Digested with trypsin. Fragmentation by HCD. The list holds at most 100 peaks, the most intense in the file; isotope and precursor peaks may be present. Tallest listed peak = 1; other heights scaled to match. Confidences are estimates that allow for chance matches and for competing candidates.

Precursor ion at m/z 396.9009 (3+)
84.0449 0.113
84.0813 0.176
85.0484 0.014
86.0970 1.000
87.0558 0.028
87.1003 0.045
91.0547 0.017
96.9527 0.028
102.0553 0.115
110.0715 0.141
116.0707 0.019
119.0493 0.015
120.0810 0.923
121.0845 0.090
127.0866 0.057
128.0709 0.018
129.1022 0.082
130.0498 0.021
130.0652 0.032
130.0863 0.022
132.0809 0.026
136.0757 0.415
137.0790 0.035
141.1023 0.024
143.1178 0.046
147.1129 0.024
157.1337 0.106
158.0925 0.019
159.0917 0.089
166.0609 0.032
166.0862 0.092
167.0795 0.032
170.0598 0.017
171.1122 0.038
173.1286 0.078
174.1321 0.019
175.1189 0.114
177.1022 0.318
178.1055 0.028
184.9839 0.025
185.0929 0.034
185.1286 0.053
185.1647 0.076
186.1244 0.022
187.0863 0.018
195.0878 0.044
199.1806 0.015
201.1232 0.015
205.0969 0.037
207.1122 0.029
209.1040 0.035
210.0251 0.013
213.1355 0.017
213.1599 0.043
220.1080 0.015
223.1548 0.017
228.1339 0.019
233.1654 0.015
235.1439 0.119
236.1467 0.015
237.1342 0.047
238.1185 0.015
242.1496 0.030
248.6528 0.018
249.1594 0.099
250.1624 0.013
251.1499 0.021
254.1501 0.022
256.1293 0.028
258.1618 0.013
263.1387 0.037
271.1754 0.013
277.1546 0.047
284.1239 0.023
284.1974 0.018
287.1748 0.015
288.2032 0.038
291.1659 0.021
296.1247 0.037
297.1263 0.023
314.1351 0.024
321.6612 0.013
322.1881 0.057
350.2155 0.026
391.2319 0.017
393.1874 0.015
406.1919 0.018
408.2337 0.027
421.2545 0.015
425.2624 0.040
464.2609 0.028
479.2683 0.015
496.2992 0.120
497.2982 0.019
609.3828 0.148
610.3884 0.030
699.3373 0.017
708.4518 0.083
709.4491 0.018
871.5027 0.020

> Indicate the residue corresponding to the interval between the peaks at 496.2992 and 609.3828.
That is a gap of 113.0836, so it matches leucine or isoleucine (L/I) (residue mass 113.0841).

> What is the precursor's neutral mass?
From (m/z − 1.00728) × 3 we get 1187.681 Da.

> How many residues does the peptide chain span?
The peptide is 10 residues long.

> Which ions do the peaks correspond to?
175.1189,y1 +R
288.2032,y2 +I
425.2624,y3 +H
213.1355,y3²⁺
496.2992,y4 +A
248.6528,y4²⁺
609.3828,y5 +I
708.4518,y6 +V
205.0969,b2 +GF
158.0925,y1-NH3
271.1754,y2-NH3
408.2337,y3-NH3
479.2683,y4-NH3
187.0863,b2-H2O
177.1022,a2
157.1337,internal-IA-CO
185.1286,internal-IA
185.1647,internal-VI-CO
209.1040,internal-AH
213.1599,internal-VI
223.1548,internal-HI-CO
235.1439,internal-YV-CO
249.1594,internal-IY-CO
251.1499,internal-HI
263.1387,internal-YV
277.1546,internal-IY
284.1974,internal-VIA
322.1881,internal-IAH
421.2545,internal-VIAH
86.0970,immonium L/I
110.0715,immonium H
120.0810,immonium F
136.0757,immonium Y
87.1003,immonium L/I iso1
121.0845,immonium F iso1
137.0790,immonium Y iso1
178.1055,a2 iso1
236.1467,internal-YV-CO iso1
250.1624,internal-IY-CO iso1
497.2982,y4 iso1
610.3884,y5 iso1
709.4491,y6 iso1

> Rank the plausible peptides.
GFIYVIAHIR (high, 99%)

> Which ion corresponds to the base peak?
mz=86.0970; ion=immonium L/I; description=the immonium ion of leucine or isoleucine

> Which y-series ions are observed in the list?
y1, y2, y3, y4, y5 and y6.